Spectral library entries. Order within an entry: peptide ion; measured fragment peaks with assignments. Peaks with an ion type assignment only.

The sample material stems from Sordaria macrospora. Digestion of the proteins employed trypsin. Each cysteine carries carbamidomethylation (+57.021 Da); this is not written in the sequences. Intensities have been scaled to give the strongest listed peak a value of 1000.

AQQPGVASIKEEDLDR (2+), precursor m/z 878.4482
155.08  40 [int. PG]
175.12  201 [y1]
183.08  140 [b2-NH3]
200.10  595 [b2]
254.15  65 [int. PGV]
257.13  53 [int. QQ]
311.14  118 [b3-NH3]
325.19  86 [int. PGVA]
328.16  278 [b3]
403.23  231 [y3]
518.26  74 [y4]
581.31  70 [b6]
647.30  106 [y5]
714.87  323 [y13++]
769.90  58 [y14-H2O++]
776.34  159 [y6]
904.44  249 [y7]
1017.51  121 [y8]
1104.55  277 [y9]
1175.59  500 [y10]
1274.66  46 [y11]
1275.66  51 [y11 13C]
1331.68  76 [y12]
1411.72  52 [y13-NH3]
1428.73  719 [y13]
1539.76  1000 [y14-NH3]
1667.83  80 [y15-NH3]
How sure: 99%

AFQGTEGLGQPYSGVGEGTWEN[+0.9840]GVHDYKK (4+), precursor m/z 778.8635
233.13  720 [int. PY-CO]
261.12  258 [int. PY]
275.21  90 [y2]
276.13  95 [int. FQ]
292.17  58 [int. YK]
347.17  140 [b3]
348.16  210 [int. PYS]
356.19  73 [int. GLGQ]
387.17  51 [b4-NH3]
404.19  88 [b4]
405.18  106 [int. PYSG]
423.73  54 [y7++]
438.27  333 [y3]
504.24  210 [int. PYSGV]
544.25  53 [int. HDYK]
553.30  162 [y4]
616.27  116 [b6-H2O]
634.28  68 [b6]
673.30  164 [b7-H2O]
690.36  252 [y5]
691.30  269 [b7]
717.83  93 [y12++]
786.38  170 [b8-H2O]
787.37  88 [b8-NH3]
804.39  303 [b8]
843.40  109 [b9-H2O]
846.45  831 [y7]
861.40  94 [b9]
943.45  64 [y8-H2O]
961.48  700 [y8]
971.46  170 [b10-H2O]
989.47  356 [b10]
1072.50  98 [y9-H2O]
1090.51  345 [y9]
1276.59  423 [y10]
1377.63  47 [y11]
1434.66  235 [y12]
1620.73  813 [y14]
1776.81  315 [y16]
1863.85  756 [y17]
2026.90  214 [y18]
2105.94  233 [y19-H2O]
2123.97  1000 [y19]
How sure: 99%